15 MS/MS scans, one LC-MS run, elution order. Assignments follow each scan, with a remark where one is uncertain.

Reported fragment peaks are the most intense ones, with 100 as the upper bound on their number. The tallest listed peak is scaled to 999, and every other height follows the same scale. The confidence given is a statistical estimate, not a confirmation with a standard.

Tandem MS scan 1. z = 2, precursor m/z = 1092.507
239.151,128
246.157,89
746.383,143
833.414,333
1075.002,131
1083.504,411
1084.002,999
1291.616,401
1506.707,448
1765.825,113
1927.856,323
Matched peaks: 246.157 is y(2) +AR, 746.383 is y(6), 833.414 is y(7) +S, 1291.616 is y(11), 1506.707 is y(13) +SQ, 1927.856 is y(16) +YEE, 239.151 is b(2)-H2O, 1083.504 is p-H2O²⁺, 1084.002 is p-NH3²⁺
Possible sequences:
1. QKYEESQSELESSQK[+27.9949]EAR [35%]
2. none of these [65%]

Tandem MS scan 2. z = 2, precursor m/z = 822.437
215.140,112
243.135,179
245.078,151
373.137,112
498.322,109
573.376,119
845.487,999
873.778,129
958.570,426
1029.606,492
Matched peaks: 573.376 is y(4), 845.487 is y(7) +GSQ, 958.570 is y(8) +L, 1029.606 is y(9) +A, 243.135 is b(2) +IE, 215.140 is a(2), 245.078 is internal ED, 373.137 is internal DEQ
Possible sequences:
1. IEDEQALGSQLQK[+57.0215]K [35%]
2. none of these [65%]

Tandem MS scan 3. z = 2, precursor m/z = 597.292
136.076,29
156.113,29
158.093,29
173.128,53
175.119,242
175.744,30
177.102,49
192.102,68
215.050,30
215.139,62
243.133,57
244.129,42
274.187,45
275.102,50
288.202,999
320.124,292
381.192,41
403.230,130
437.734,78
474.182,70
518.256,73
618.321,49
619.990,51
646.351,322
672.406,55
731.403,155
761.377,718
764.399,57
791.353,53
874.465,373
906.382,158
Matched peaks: 175.119 is y(1) +R, 288.202 is y(2) +L, 403.230 is y(3) +D, 518.256 is y(4) +N[+0.9840], 646.351 is y(5) +K, 761.377 is y(6) +D, 381.192 is y(6)²⁺, 874.465 is y(7) +I, 437.734 is y(7)²⁺, 320.124 is b(3) +DGF, 791.353 is b(7), 906.382 is b(8) +D, 158.093 is y(1)-NH3, 244.129 is internal DK, 474.182 is internal DKN[+0.9840]D
Possible sequences:
1. DGFIDKN[+0.9840]DLR [99%]
Modifications: deamidation on N7
Molecular formula: C51H80N14O19
Calculated mass: 1192.5724 Da
Intensity explained: 81%
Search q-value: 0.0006

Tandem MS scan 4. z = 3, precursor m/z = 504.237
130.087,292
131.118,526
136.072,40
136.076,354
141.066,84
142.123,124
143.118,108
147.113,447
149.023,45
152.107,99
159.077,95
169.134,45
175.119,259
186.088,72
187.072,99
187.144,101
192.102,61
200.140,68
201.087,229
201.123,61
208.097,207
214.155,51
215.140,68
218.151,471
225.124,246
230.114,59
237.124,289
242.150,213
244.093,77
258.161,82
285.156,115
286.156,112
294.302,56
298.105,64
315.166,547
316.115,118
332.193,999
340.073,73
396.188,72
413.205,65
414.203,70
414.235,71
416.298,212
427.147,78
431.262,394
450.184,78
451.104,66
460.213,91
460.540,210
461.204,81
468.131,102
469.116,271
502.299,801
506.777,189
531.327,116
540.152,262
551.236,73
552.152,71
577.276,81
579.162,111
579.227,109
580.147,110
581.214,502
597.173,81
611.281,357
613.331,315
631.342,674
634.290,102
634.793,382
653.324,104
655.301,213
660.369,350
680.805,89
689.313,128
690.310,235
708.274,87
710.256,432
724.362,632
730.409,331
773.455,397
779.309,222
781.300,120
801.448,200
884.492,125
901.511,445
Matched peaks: 147.113 is y(1) +K, 218.151 is y(2) +A, 332.193 is y(3) +N, 431.262 is y(4) +V, 502.299 is y(5) +A, 631.342 is y(6) +E, 730.409 is y(7) +V, 801.448 is y(8) +A, 242.150 is b(2) +LQ, 581.214 is b(5) +D[+23.9581]AE, 710.256 is b(6) +E, 781.300 is b(7) +A, 130.087 is y(1)-NH3, 200.140 is y(2)-H2O, 201.123 is y(2)-NH3, 315.166 is y(3)-NH3, 414.235 is y(4)-NH3, 613.331 is y(6)-H2O, 690.310 is y(13)-H2O²⁺, 225.124 is b(2)-NH3, 214.155 is a(2), 186.088 is internal NA, 201.087 is internal AE, 285.156 is internal AVN, 340.073 is internal D[+23.9581]AE, 468.131 is internal QD[+23.9581]AE, 469.116 is internal D[+23.9581]AEE
Possible sequences:
1. LQDAEEAVEAVNAK plus an aluminium ion in place of three protons (+23.958 Da), site not determined [90%]

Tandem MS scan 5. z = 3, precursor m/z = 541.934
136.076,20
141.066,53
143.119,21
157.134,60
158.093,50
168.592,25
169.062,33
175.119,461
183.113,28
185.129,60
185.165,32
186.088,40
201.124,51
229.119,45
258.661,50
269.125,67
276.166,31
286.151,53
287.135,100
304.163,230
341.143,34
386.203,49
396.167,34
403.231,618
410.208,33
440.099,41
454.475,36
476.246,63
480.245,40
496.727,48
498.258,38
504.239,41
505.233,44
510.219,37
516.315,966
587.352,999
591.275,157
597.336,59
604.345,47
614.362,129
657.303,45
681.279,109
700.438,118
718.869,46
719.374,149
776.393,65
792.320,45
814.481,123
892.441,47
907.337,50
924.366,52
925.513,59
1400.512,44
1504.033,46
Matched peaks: 175.119 is y(1) +R, 304.163 is y(2) +E, 403.231 is y(3) +V, 516.315 is y(4) +I, 258.661 is y(4)²⁺, 587.352 is y(5) +A, 700.438 is y(6) +I, 814.481 is y(7) +N, 480.245 is y(12)³⁺, 186.088 is b(2) +AN, 440.099 is b(4) +D[+23.9581]D, 681.279 is b(6) +LK, 341.143 is b(6)²⁺, 924.366 is b(8) +EN, 286.151 is y(2)-H2O, 287.135 is y(2)-NH3, 386.203 is y(3)-NH3, 925.513 is y(8)-H2O, 169.062 is b(2)-NH3, 792.320 is b(7)-H2O, 907.337 is b(8)-NH3, 510.219 is b(9)-H2O²⁺, 158.093 is a(2), 157.134 is internal IA-CO, 185.129 is internal IA, 201.124 is internal DL-CO, 229.119 is internal DL
Possible sequences:
1. ANDDLKENIAIVER plus an aluminium ion in place of three protons (+23.958 Da), site not determined [90%]

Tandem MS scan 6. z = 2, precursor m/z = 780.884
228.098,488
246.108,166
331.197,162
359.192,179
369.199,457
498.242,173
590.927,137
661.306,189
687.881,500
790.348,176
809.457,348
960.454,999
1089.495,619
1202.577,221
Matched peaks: 369.199 is y(2) +H[+57.0215]R, 498.242 is y(3) +E, 661.306 is y(4) +Y, 790.348 is y(5) +E, 960.454 is y(7) +GL, 1089.495 is y(8) +E, 1202.577 is y(9) +I, 246.108 is b(3) +STG, 359.192 is b(4) +L, 228.098 is b(3)-H2O, 331.197 is a(4)
Possible sequences:
1. STGLIEGLEYEH[+57.0215]R [70%]
2. none of these [30%]

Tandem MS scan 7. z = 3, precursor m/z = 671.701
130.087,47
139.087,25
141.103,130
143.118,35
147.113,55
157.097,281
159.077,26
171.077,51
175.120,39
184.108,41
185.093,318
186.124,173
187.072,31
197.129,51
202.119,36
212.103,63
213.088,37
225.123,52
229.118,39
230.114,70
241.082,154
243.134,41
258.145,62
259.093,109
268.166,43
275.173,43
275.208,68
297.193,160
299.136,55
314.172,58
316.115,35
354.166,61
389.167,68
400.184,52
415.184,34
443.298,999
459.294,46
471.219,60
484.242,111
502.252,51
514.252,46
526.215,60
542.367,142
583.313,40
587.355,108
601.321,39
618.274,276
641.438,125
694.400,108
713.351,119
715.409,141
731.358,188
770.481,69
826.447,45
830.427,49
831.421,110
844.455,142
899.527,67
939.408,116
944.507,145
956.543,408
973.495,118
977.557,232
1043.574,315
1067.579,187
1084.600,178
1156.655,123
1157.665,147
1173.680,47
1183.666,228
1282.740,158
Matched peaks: 147.113 is y(1) +K, 275.208 is y(2) +K, 443.298 is y(4) +PA, 542.367 is y(5) +V, 641.438 is y(6) +V, 770.481 is y(7) +E, 899.527 is y(8) +E, 956.543 is y(9) +G, 1084.600 is y(10) +Q, 1183.666 is y(11) +V, 1282.740 is y(12) +V, 230.114 is b(2) +[+57.0215]-AT, 618.274 is b(6), 731.358 is b(7) +L, 830.427 is b(8) +V, 130.087 is y(1)-NH3, 1067.579 is y(10)-NH3, 212.103 is b(2)-H2O, 299.136 is b(3)-H2O, 400.184 is b(4)-H2O, 471.219 is b(5)-H2O, 713.351 is b(7)-H2O, 202.119 is a(2), 159.077 is internal GE-CO, 187.072 is internal GE, 197.129 is internal VP, 225.123 is internal EL-H2O, 229.118 is internal EV, 241.082 is internal EE-H2O, 243.134 is internal EL, 259.093 is internal EE, 268.166 is internal VPA, 297.193 is internal PAK, 314.172 is internal AEL, 316.115 is internal GEE, 389.167 is internal STAE, 415.184 is internal GEEV
Possible sequences:
1. [+57.0215]-ATSTAELVVQGEEVVPAKK [75%]
2. none of these [25%]

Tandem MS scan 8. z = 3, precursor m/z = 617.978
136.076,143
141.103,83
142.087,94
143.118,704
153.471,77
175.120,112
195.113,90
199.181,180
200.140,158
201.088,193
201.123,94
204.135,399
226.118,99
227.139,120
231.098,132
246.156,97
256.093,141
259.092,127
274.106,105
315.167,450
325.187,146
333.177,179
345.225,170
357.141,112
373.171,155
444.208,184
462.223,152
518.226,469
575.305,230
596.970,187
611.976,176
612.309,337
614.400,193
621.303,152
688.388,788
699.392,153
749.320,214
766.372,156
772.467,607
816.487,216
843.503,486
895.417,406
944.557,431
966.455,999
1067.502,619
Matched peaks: 204.135 is y(1) +K[+57.0215], 333.177 is y(2) +E, 462.223 is y(3) +E, 575.305 is y(4) +L, 688.388 is y(5) +L, 816.487 is y(6) +K, 373.171 is b(3) +EDK, 315.167 is y(2)-H2O, 444.208 is y(3)-H2O, 518.226 is b(4)-H2O, 611.976 is p-H2O³⁺, 612.309 is p-NH3³⁺, 136.076 is imm Y
Possible sequences:
1. EDKYEEEIKLLEEK[+57.0215] [40%]
2. none of these [60%]

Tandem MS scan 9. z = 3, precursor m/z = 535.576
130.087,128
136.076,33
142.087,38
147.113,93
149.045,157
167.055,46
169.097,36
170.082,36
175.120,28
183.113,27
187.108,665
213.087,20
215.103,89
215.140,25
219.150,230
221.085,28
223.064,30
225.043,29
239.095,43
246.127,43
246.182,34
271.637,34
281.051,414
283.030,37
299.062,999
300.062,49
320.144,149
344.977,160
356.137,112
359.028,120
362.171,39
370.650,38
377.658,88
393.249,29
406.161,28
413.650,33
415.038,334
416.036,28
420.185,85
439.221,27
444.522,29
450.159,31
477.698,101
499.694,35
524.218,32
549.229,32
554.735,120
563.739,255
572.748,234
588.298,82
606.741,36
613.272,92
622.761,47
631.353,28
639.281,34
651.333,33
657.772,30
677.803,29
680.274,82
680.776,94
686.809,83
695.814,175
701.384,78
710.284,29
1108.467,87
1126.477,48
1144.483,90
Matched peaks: 147.113 is y(1) +K, 246.182 is y(2) +V, 393.249 is y(3) +F, 651.333 is y(5) +EE, 524.218 is y(8)²⁺ +D[+37.9469]DK, 1144.483 is y(9) +P, 572.748 is y(9)²⁺, 695.814 is y(11)²⁺ +FV, 215.103 is b(2) +DV, 362.171 is b(3) +F, 477.698 is b(8)²⁺, 606.741 is b(10)²⁺ +EE, 680.274 is b(11)²⁺ +F, 130.087 is y(1)-NH3, 439.221 is y(7)-NH3²⁺, 1126.477 is y(9)-H2O, 563.739 is y(9)-H2O²⁺, 613.272 is y(10)-H2O²⁺, 686.809 is y(11)-H2O²⁺, 187.108 is a(2), 406.161 is internal EEF, 680.776 is b(11)²⁺+i
Possible sequences:
1. DVFVPDDKEEFVK + a calcium ion in place of two protons (+37.947 Da) (site open) [90%]

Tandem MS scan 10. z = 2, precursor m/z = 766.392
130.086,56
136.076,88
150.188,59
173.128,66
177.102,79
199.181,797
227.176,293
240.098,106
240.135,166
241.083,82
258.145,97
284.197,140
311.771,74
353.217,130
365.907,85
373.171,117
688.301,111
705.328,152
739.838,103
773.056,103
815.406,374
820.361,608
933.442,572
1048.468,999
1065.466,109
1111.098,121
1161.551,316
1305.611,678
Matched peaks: 705.328 is y(5), 820.361 is y(6) +D, 933.442 is y(7) +I, 1048.468 is y(8) +D, 1161.551 is y(9) +L, 1305.611 is y(11) +GS, 227.176 is b(2) +LL, 284.197 is b(3) +G, 130.086 is y(1)-NH3, 688.301 is y(5)-NH3, 353.217 is b(4)-H2O, 199.181 is a(2), 240.135 is internal LGS-H2O, 258.145 is internal LGS, 373.171 is internal GSLD, 136.076 is imm Y
Possible sequences:
1. LLGSLDIDH[+15.9949]NQYK [70%]
2. none of these [30%]

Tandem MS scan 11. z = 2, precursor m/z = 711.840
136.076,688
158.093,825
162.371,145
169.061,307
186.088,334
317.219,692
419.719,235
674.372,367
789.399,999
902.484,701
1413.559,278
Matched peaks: 674.372 is y(5), 789.399 is y(6) +D, 902.484 is y(7) +I, 186.088 is b(2) +NA, 169.061 is b(2)-NH3, 158.093 is a(2), 136.076 is imm Y
Possible sequences:
1. NADGYIDLDE[+57.0215]LK [15%]
2. NADGYIDLD[+57.0215]ELK [10%]
3. NADGYIDLDELK[+57.0215] [10%]
4. none of these [65%]
The fragments leave the site open.

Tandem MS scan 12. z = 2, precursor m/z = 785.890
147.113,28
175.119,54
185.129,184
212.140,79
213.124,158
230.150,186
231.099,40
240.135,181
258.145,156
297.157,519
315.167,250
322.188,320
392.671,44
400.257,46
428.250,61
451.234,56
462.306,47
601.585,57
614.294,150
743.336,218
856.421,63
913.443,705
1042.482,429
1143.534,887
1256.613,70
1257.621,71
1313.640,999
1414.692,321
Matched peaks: 175.119 is y(1) +R, 322.188 is y(2) +F, 451.234 is y(3) +E, 614.294 is y(4) +Y, 743.336 is y(5) +E, 856.421 is y(6) +L, 913.443 is y(7) +G, 1042.482 is y(8) +E, 1143.534 is y(9) +T, 1256.613 is y(10) +L, 1313.640 is y(11) +G, 1414.692 is y(12) +T, 258.145 is b(2) +[+57.0215]-VT, 315.167 is b(3) +G, 428.250 is b(4) +L, 240.135 is b(2)-H2O, 297.157 is b(3)-H2O, 230.150 is a(2), 400.257 is a(4), 231.099 is internal TE, 1257.621 is y(10)+i
Possible sequences:
1. [+57.0215]-VTGLTEGLEYEFR [85%]
2. none of these [15%]
Modifications: carbamidomethylation on the N-terminus
Molecular formula: C70H107N17O24
Calculated mass: 1569.7675 Da
Intensity explained: 91%
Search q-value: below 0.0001

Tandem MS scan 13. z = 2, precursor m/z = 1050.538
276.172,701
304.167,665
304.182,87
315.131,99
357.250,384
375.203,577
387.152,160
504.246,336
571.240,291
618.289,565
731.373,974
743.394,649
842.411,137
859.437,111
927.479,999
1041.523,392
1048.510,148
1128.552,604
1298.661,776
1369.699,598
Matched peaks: 357.250 is y(3) +PIK, 743.394 is y(7), 927.479 is y(9) +PS, 1041.523 is y(10) +N, 1128.552 is y(11) +S, 1298.661 is y(13) +GL, 1369.699 is y(14) +A, 304.167 is b(2) +[+57.0215]-VF, 375.203 is b(3) +A, 504.246 is b(4) +E, 618.289 is b(5) +N, 731.373 is b(6) +L, 859.437 is b(8) +AG, 842.411 is b(8)-NH3, 276.172 is a(2), 315.131 is internal AEN, 387.152 is internal PSSD, 571.240 is internal PSPSSD
Possible sequences:
1. [+57.0215]-VFAENLAGLSNPSPSSDPIK [75%]
2. none of these [25%]

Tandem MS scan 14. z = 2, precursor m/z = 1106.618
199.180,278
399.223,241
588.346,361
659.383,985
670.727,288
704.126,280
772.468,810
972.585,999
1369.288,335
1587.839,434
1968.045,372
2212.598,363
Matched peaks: 588.346 is y(5), 659.383 is y(6) +A, 772.468 is y(7) +I, 972.585 is y(9) +TV, 1587.839 is y(15), 1968.045 is y(19)-H2O, 199.180 is a(2), 399.223 is internal ILDG
Possible sequences:
1. IILDGLDADNTVTVIAGSK[+27.9949]LR [40%]
2. none of these [60%]

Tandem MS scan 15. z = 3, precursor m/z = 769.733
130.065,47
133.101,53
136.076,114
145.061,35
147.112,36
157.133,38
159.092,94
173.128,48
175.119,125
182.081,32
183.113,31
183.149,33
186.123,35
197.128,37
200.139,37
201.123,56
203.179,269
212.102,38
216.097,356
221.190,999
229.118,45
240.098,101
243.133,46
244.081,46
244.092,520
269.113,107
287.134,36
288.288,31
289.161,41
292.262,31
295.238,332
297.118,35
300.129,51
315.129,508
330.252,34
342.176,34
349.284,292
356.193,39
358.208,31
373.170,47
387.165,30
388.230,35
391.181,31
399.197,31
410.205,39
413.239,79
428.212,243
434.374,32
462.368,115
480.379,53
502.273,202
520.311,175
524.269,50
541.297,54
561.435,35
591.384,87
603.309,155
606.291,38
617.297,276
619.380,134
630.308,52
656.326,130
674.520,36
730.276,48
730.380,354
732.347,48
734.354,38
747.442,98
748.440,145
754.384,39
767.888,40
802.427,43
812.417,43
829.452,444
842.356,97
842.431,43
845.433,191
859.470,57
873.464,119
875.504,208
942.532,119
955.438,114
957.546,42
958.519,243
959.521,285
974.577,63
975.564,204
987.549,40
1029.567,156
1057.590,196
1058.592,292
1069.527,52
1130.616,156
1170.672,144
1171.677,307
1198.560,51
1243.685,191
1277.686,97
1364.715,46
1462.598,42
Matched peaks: 175.119 is y(1) +R, 289.161 is y(2) +N, 388.230 is y(3) +V, 502.273 is y(4) +N, 617.297 is y(5) +D, 730.380 is y(6) +L, 829.452 is y(7) +V, 942.532 is y(8) +L, 1029.567 is y(9) +S, 1130.616 is y(10) +T, 1277.686 is y(11) +F, 1364.715 is y(12) +S, 244.092 is b(2) +[+57.0215]-DA, 315.129 is b(3) +A, 428.212 is b(4) +I, 541.297 is b(5) +I, 656.326 is b(6) +D, 812.417 is y(7)-NH3, 767.888 is y(14)-H2O²⁺, 297.118 is b(3)-H2O, 410.205 is b(4)-H2O, 145.061 is a(1), 216.097 is a(2), 287.134 is a(3), 413.239 is internal AIID
Possible sequences:
1. [+57.0215]-DAAIIDVTSSFTSLVLDNVNR [70%]
2. none of these [30%]

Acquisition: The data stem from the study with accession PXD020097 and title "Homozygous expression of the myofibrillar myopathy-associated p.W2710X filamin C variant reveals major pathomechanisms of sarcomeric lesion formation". The sample derives from Mus musculus. Recorded for this sample: material: soleus muscle fiber sarcoplasm, laser-microdissected; extract: tryptic digest. Protein digestion was performed with trypsin. These spectra were measured on Q Exactive.